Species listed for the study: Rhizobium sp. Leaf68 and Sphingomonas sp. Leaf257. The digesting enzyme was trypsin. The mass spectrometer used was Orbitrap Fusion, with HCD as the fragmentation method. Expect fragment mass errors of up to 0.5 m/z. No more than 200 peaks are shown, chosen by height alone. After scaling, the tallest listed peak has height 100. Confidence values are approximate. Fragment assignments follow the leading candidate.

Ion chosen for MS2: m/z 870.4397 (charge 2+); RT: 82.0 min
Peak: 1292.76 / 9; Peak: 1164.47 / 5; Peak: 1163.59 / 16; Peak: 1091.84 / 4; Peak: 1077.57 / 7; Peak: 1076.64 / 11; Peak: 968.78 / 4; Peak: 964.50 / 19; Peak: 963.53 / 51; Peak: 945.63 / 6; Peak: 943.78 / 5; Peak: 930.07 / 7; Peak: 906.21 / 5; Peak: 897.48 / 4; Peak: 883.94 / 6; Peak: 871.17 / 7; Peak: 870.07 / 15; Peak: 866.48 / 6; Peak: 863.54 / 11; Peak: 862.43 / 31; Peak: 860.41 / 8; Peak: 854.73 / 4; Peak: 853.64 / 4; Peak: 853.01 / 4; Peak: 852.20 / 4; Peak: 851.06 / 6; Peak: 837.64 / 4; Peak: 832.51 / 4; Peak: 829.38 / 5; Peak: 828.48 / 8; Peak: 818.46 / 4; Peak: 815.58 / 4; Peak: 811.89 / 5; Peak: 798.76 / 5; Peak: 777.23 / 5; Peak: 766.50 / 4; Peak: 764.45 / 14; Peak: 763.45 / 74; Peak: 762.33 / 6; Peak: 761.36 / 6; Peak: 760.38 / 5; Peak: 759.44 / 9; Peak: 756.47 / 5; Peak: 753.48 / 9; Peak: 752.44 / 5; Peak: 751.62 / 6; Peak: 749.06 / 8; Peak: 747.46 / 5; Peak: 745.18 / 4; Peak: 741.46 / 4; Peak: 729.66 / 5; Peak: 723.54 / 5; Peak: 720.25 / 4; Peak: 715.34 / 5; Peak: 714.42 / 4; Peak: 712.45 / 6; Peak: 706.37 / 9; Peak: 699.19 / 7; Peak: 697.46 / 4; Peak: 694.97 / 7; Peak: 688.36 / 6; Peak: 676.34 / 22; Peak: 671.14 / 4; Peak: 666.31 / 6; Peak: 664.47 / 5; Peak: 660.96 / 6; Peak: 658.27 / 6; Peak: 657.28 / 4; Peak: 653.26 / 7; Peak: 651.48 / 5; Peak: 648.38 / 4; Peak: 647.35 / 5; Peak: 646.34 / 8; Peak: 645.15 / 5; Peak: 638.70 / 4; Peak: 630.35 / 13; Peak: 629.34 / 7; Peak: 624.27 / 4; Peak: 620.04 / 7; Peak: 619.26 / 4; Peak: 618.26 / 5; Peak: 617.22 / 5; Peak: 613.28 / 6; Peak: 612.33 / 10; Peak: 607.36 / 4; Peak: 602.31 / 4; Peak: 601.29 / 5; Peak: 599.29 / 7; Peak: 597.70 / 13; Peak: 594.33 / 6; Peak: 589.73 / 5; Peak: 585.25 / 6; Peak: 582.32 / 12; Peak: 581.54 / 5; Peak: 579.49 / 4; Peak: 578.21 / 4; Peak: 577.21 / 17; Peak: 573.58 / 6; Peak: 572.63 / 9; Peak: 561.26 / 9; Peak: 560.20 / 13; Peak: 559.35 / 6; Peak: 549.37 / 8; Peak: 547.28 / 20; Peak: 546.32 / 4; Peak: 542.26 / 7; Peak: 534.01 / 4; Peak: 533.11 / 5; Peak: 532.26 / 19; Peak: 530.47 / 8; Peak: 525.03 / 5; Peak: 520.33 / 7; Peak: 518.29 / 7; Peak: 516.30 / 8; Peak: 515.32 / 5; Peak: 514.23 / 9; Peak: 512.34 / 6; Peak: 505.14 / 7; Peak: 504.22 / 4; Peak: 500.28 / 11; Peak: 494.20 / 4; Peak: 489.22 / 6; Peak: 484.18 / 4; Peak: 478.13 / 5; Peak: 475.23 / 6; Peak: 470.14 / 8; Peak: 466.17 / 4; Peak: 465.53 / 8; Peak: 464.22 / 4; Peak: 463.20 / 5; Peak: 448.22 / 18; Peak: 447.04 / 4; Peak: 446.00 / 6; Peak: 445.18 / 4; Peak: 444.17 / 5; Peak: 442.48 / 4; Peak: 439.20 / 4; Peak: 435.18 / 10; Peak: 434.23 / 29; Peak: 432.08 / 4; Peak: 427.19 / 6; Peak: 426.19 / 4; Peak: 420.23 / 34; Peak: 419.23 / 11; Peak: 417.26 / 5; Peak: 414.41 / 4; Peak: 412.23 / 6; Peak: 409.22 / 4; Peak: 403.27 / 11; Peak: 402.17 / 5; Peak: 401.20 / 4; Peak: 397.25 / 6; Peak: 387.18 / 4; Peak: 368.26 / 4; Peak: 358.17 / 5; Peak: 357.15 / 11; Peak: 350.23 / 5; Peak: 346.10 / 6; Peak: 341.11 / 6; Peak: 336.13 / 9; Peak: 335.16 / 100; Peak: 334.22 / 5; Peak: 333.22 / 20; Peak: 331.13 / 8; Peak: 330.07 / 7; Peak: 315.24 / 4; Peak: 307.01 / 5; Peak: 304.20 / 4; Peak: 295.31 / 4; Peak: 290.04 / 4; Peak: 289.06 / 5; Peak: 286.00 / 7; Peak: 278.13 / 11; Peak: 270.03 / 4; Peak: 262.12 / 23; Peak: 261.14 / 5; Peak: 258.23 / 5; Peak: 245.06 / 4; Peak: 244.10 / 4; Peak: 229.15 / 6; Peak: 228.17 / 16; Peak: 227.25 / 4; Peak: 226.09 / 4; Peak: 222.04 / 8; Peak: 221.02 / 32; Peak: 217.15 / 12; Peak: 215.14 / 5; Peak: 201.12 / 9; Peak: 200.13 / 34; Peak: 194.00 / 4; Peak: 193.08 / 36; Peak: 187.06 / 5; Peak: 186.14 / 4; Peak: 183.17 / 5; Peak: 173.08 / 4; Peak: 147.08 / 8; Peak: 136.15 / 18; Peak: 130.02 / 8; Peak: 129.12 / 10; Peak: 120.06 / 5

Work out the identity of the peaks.
b3 = 335.16; y7 = 763.45; y9 = 963.53; a2 = 193.08; a4 = 420.23; b2 = 221.02; y8 = 862.43; y4 = 434.23; y2 = 262.12; y6 = 676.34; y3 = 333.22; y5 = 547.28; y9 isotope = 964.50; imm(Y) = 136.15; b4 = 448.22; b5 = 577.21; y11 = 1163.59; y7 isotope = 764.45; b5-NH3 = 560.20; y11++ = 582.32; y10 = 1076.64; y8 isotope = 863.54; y1-H2O = 129.12; y4 isotope = 435.18; b7-H2O = 759.44; y12 = 1292.76; y1 = 147.08; b8-H2O = 860.41; b6-H2O = 646.34; y10 isotope = 1077.57; y11 isotope = 1164.47; y2-H2O = 244.10; b5 isotope = 578.21

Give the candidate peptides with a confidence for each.
GYNIESLTVSEITADK - almost certain, 99%

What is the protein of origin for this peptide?
Acetolactate synthase small subunit (ilvN, A0A147JAQ8, Sphingomonas sanguinis), residues 35 to 50; it is shared, with other genes numbering 2.